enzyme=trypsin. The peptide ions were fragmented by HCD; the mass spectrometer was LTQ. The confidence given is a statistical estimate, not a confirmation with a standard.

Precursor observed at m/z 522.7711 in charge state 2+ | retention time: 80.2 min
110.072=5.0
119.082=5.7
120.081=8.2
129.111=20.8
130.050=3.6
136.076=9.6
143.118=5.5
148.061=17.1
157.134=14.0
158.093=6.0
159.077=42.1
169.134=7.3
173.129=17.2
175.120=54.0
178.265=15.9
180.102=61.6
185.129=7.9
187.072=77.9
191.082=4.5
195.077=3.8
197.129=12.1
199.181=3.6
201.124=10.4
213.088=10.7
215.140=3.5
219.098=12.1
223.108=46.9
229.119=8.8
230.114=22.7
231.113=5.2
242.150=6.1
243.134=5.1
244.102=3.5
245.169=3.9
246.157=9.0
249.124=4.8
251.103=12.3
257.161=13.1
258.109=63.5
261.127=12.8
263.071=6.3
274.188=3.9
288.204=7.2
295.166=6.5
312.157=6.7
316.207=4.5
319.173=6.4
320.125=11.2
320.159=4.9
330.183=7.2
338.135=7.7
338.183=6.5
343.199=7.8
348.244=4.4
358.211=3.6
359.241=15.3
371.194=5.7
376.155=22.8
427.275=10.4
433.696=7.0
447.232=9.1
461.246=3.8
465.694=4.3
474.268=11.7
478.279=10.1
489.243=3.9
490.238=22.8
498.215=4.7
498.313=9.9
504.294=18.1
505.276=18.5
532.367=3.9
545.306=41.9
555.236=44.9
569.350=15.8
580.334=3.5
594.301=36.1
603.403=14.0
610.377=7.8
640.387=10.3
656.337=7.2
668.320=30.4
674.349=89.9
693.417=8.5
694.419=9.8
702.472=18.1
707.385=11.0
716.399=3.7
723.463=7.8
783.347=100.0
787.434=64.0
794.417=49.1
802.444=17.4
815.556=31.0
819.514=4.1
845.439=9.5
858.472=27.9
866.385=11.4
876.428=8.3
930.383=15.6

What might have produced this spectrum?
DAALEADAIR (very strong)

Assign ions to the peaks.
y6 674.349; b2 187.072; y7 787.434; b3 258.109; y1 175.120; a2 159.077; y5 545.306; y8 858.472; a3 230.114; y3 359.241; y4 474.268; a4 343.199; y6-H2O 656.337; y2 288.204; y1-NH3 158.093; b4 371.194
Further peaks fit a co-eluting peptide: LM(+15.99)DLGC(+57.02)YR, charge 2, m/z 522.24; its peaks: b2 261.127; y2 338.183; b3 376.155; b4 489.243; y3 498.215; y4 555.236; y5 668.320; y6 783.347; y7 930.383